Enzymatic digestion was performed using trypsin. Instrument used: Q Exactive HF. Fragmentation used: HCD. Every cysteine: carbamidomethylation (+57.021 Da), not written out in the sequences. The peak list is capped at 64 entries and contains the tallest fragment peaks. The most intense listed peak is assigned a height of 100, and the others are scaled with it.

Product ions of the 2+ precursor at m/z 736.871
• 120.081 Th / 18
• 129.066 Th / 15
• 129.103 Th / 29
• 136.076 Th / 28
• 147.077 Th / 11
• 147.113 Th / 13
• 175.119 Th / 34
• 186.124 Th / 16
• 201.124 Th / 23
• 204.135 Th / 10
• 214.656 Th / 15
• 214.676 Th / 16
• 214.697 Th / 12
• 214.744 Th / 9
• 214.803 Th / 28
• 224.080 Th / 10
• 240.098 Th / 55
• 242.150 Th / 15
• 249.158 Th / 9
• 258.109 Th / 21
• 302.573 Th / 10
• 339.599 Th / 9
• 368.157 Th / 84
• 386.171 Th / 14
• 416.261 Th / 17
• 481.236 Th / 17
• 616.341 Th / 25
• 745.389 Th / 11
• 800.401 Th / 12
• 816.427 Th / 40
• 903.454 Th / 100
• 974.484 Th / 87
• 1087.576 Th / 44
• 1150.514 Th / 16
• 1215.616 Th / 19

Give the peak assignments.
175.119 [y(1)+], 416.261 [y(3)+], 616.341 [y(5)+], 745.389 [y(6)+], 816.427 [y(7)+], 903.454 [y(8)+], 974.484 [y(9)+], 1087.576 [y(10)+], 1215.616 [y(11)+], 258.109 [b(2)+], 386.171 [b(3)+], 240.098 [b(2)-H2O+], 368.157 [b(3)-H2O+], 481.236 [b(4)-H2O+], 242.150 [internal QL]

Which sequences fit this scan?
EQQLASAEAELQR
Reliability: high, 99%